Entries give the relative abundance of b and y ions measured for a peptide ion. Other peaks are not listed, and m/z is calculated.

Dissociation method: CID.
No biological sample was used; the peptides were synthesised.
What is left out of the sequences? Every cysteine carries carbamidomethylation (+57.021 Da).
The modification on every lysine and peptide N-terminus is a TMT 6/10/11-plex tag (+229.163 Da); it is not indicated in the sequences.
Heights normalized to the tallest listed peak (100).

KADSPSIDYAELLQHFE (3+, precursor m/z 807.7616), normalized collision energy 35
280.6268   1 y4++,
295.1288   3 y2,
329.7362   1 b2++,
387.2497   66 b3++,
430.7657   8 b4++,
432.1878   22 y3,
479.2921   3 b5++,
522.8081   11 b6++,
560.2463   4 y4,
579.3502   11 b7++,
587.4281   3 b1,
636.8636   98 b8++,
658.4652   1 b2,
673.3304   8 y5,
689.3379   1 y11++,
718.3953   24 b9++,
732.8539   2 y12++,
753.9139   30 b10++,
773.4922   18 b3,
786.4145   7 y6,
818.4351   84 b11++,
860.5242   9 b4,
874.9772   77 b12++,
915.4570   5 y7,
917.9283   3 y16++,
931.5192   65 b13++,
986.4942   11 y8,
995.5485   100 b14++,
1044.6090   2 b6,
1064.0780   3 b15++,
1149.5575   11 y9,
1157.6930   2 b7,
1264.5845   4 y10,
1272.7200   3 b8,
1561.7533   2 y13,
1648.7853   8 y14

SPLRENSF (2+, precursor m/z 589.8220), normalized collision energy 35
253.1183   8 y2,
317.2022   44 b1,
326.6561   1 y5++,
342.2237   25 b4++,
367.1612   3 y3,
383.1981   4 y6++,
406.7450   21 b5++,
414.2550   4 b2,
431.7245   3 y7++,
463.7665   30 b6++,
496.2038   2 y4,
507.2825   73 b7++,
527.3391   40 b3,
652.3049   5 y5,
683.4402   4 b4,
765.3890   4 y6,
812.4828   2 b5,
862.4418   100 y7,
926.5257   2 b6,
1013.5577   2 b7

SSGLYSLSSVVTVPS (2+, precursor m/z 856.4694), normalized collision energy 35
688.3876   8 y7,
737.4031   15 b5,
775.4196   23 y8,
824.4351   100 b6,
1509.8362   77 b13